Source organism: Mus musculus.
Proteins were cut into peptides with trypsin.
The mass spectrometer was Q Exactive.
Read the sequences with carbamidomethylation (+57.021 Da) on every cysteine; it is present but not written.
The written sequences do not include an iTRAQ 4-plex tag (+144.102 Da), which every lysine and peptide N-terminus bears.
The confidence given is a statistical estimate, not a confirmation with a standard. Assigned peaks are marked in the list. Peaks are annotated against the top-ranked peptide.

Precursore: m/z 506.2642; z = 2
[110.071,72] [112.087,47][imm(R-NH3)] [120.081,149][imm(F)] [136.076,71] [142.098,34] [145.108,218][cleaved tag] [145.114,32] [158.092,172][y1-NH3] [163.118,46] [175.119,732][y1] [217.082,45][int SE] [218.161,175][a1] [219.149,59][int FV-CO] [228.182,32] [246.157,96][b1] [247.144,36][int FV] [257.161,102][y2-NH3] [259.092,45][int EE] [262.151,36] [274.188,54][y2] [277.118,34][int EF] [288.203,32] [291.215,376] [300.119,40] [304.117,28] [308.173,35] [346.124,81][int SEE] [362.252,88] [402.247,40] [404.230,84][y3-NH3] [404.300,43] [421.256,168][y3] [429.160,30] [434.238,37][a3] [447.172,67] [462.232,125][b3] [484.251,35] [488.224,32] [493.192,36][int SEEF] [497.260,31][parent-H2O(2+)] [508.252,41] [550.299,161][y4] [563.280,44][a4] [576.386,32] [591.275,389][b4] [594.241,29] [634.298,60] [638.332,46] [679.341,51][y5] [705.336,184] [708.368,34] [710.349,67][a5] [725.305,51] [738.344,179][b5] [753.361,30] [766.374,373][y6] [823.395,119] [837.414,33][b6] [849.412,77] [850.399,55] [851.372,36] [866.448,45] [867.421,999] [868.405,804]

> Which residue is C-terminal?
R (arginine).

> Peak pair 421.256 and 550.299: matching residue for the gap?
gap=129.043; residue=glutamate (E); residue mass=129.043

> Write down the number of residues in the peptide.
7 residues.

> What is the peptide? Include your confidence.
TSEEFVR
ID confidence: 0.99
Next best: -